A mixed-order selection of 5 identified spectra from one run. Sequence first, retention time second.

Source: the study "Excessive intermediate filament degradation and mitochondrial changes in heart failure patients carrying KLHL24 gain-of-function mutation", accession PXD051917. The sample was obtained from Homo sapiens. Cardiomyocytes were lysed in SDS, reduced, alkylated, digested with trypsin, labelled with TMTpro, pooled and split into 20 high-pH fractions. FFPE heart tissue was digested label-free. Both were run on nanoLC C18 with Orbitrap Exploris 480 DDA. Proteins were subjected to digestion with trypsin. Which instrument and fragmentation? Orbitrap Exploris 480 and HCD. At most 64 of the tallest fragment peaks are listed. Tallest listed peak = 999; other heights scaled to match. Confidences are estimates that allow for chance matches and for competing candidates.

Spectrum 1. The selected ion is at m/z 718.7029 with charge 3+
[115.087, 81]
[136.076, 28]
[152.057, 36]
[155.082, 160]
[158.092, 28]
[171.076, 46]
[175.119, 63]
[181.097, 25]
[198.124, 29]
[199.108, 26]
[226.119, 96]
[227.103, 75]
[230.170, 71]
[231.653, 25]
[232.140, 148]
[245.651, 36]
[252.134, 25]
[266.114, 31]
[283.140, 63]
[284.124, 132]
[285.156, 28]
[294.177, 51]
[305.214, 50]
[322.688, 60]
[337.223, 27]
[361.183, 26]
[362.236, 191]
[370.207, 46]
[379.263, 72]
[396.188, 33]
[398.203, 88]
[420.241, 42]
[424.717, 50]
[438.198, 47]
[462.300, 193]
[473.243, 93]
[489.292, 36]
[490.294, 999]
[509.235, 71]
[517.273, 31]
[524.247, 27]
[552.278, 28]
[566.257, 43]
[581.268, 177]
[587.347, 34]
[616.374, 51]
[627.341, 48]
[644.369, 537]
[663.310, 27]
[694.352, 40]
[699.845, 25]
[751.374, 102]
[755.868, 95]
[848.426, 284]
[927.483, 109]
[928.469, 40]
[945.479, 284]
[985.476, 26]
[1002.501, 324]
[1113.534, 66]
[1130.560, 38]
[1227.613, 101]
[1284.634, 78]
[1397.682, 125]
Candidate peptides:
1. [TMTpro]-GQPGP[Oxidation]P[Oxidation]GPQGPPGIGYEGR 0.90
Peak labels:
ion	m/z
immonium Y	136.076
int(PG)	155.082
y1-NH3	158.092
int(GP[Oxidation])	171.076
y1	175.119
y3^2	181.097
int(QP-CO)	198.124
int(P[Oxidation]P[Oxidation]-CO)	199.108
int(QP)	226.119
int(P[Oxidation]P[Oxidation])	227.103
y2	232.140
int(GPP)	252.134
int(QPG)	283.140
int(GP[Oxidation]P[Oxidation])	284.124
whole tag	305.214
y3	361.183
b1	362.236
int(QPGP[Oxidation])	396.188
y8^2	424.717
int(PGP[Oxidation]P[Oxidation]G)	438.198
a2	462.300
y9^2	473.243
b2	490.294
int(P[Oxidation]P[Oxidation]GPQ)	509.235
y4	524.247
int(P[Oxidation]P[Oxidation]GPQG)	566.257
y5	581.268
b3	587.347
a4	616.374
b4-NH3	627.341
b4	644.369
y6	694.352
y7	751.374
y15^2	755.868
y8	848.426
b7	927.483
y9	945.479
y10-NH3	985.476
y10	1002.501
y11-NH3	1113.534
y11	1130.560
y12	1227.613
y13	1284.634
y14	1397.682
Elution time: 71.2 minutes

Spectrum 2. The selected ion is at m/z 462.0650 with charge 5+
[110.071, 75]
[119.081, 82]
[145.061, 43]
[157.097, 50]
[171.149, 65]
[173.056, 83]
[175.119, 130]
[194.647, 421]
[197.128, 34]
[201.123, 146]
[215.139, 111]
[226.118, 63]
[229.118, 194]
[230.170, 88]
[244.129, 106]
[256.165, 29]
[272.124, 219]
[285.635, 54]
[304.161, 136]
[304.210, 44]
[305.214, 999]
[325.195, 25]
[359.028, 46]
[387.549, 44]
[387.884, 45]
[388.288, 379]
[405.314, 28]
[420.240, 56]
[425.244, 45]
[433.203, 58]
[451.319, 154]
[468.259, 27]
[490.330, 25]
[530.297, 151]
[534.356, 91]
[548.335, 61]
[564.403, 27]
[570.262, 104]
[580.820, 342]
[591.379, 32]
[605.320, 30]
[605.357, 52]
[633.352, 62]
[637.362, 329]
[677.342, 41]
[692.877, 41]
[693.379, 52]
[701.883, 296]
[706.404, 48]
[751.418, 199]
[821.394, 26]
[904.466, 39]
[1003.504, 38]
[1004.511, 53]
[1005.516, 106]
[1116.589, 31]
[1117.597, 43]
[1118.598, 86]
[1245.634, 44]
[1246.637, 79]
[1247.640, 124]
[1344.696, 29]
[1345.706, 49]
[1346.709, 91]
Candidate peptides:
1. TK[TMTpro]DGVVEITGK[TMTpro]HEER 0.99
Peak labels:
ion	m/z
immonium H	110.071
y1	175.119
int(GVV)	256.165
int(DGV)	272.124
y4^2	285.635
y2	304.161
whole tag	305.214
b3^2	325.195
y7^3	387.549
y7^3+i	387.884
y8^3	425.244
y3	433.203
y9^3	468.259
y6^2	530.297
b2	534.356
y4	570.262
y7^2	580.820
int(TGK[TMTpro])	591.379
int(K[TMTpro]DG)	605.357
y8^2	637.362
y9-H2O^2	692.877
y9-H2O^2+i	693.379
y9^2	701.883
b4	706.404
y10^2	751.418
Elution time: 61.7 minutes

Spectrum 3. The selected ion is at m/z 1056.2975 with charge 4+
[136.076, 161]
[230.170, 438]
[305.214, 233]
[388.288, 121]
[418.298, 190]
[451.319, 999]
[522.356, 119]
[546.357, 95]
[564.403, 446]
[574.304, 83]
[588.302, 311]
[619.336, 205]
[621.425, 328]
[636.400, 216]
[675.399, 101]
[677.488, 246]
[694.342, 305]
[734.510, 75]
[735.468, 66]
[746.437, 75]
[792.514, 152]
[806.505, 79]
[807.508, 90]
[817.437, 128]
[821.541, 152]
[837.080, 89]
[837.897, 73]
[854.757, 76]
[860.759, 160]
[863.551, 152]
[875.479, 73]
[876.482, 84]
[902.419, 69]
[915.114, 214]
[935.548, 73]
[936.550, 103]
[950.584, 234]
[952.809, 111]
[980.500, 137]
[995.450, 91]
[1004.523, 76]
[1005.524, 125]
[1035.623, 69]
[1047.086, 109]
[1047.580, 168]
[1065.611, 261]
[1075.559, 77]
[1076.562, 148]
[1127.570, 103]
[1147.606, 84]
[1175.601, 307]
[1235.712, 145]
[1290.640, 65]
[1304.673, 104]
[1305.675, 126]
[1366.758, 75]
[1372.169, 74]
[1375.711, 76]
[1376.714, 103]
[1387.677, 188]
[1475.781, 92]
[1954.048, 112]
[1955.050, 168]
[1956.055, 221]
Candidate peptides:
1. [TMTpro]-QREEQAEPDGTEEADK[TMTpro]SAYLMGLN[Deamidated]SADLLK[TMTpro] 0.98
Peak labels:
ion	m/z
immonium Y	136.076
whole tag	305.214
y1	451.319
y2	564.403
b7^2	588.302
y3	677.488
b9^2	694.342
y4	792.514
b17^3	837.080
b12^2	837.897
b18^3	860.759
y5	863.551
b13^2	902.419
b19^3	915.114
y6	950.584
b20^3	952.809
b15^2	995.450
y7	1065.611
a7	1147.606
b7	1175.601
y9	1235.712
b18^2	1290.640
y10	1366.758
b19^2	1372.169
b9	1387.677
Elution time: 107.2 minutes

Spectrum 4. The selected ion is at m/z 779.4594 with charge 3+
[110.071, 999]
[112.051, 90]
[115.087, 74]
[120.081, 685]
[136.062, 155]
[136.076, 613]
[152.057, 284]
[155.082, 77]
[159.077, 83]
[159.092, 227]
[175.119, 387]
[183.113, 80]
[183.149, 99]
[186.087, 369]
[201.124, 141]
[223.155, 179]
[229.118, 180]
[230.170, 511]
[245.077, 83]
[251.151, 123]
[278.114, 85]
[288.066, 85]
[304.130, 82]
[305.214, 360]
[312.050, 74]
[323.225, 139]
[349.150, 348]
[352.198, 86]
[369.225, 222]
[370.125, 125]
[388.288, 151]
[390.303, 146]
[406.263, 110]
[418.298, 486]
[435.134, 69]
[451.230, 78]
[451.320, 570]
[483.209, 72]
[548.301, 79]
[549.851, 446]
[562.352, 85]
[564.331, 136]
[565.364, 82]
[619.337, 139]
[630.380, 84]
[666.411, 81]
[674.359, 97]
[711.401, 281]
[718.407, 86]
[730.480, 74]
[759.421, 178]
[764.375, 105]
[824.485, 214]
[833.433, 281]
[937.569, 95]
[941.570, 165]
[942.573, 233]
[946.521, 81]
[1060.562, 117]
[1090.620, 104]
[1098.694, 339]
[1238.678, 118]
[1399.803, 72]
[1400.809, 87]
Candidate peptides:
1. [TMTpro]-TSAFLLWDPTK[TMTpro]VPPR 0.99
Peak labels:
ion	m/z
immonium F	120.081
immonium W	159.092
y1	175.119
whole tag	305.214
y3-NH3	352.198
y3	369.225
b1	406.263
y7^2	549.851
b3	564.331
b4	711.401
int(PTK[TMTpro]V)	730.480
b5	824.485
b6	937.569
y7	1098.694
b8	1238.678
y9	1399.803
y9+i	1400.809
Elution time: 117.5 minutes

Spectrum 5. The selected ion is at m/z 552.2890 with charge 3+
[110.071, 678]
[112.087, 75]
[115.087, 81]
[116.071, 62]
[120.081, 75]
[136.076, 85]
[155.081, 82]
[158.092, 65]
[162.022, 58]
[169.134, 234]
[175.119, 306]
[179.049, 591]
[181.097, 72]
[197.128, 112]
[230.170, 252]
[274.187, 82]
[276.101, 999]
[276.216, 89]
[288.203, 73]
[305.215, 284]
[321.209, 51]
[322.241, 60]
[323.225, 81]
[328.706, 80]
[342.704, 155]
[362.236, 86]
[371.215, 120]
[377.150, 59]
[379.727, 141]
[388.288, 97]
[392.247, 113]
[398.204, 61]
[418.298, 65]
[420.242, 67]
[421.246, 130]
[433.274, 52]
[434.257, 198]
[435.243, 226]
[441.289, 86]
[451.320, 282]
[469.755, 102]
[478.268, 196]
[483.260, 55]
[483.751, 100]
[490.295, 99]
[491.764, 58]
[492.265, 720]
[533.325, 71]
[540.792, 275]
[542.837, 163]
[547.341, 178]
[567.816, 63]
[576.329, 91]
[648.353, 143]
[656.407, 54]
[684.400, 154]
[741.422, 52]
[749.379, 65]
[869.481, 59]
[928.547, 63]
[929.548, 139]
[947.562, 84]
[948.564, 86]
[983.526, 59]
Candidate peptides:
1. [TMTpro]-ELHGQNPVVTPC[Carbamidomethyl] 0.99
Peak labels:
ion	m/z
immonium H	110.071
int(PV-CO)	169.134
y1	179.049
int(PV)	197.128
y2	276.101
whole tag	305.215
b3^2	342.704
b4^2	371.215
y3	377.150
b1	434.257
b5^2	435.243
b6-H2O^2	483.260
b6-NH3^2	483.751
b6^2	492.265
b7^2	540.792
b2	547.341
a3	656.407
b3	684.400
b4	741.422
b5	869.481
b6	983.526
Elution time: 71.2 minutes